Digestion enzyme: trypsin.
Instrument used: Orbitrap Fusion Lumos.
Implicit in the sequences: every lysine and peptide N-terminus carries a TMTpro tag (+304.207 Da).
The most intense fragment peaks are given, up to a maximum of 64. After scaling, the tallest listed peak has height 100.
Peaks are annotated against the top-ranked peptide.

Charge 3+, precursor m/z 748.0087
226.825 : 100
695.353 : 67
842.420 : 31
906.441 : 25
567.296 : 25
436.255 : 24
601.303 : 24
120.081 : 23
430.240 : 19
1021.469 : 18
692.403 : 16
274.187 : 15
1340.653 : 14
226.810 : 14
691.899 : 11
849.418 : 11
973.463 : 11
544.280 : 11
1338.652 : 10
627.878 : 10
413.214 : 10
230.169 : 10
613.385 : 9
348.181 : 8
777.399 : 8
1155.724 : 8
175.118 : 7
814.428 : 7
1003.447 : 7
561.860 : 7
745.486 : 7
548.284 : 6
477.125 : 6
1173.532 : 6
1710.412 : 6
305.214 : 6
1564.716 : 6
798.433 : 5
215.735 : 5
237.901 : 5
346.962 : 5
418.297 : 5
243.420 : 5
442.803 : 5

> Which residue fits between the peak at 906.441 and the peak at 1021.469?
Gap 115.028: aspartate (D), residue mass 115.027.

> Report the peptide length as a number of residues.
Number of residues: 17.

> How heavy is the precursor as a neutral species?
2241.004 Da = 3 × (m/z − 1.00728).

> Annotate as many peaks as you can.
120.081	imm. F
175.118	y1
305.214	intact tag
413.214	y4-NH3
430.240	y4
436.255	b1
544.280	y5
567.296	b2
601.303	y6
695.353	b3
814.428	a4
842.420	b4
849.418	y8
906.441	y9
973.463	b5
1003.447	y10-H2O
1021.469	y10

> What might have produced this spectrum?
#1 MMQFMTM(ox)DGTFGNPASR | 0.95

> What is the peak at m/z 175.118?
The ion y1 accounts for m/z 175.118: the last residue (R), charge 1+.

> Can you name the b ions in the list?
b1, b2, b3, b4 and b5.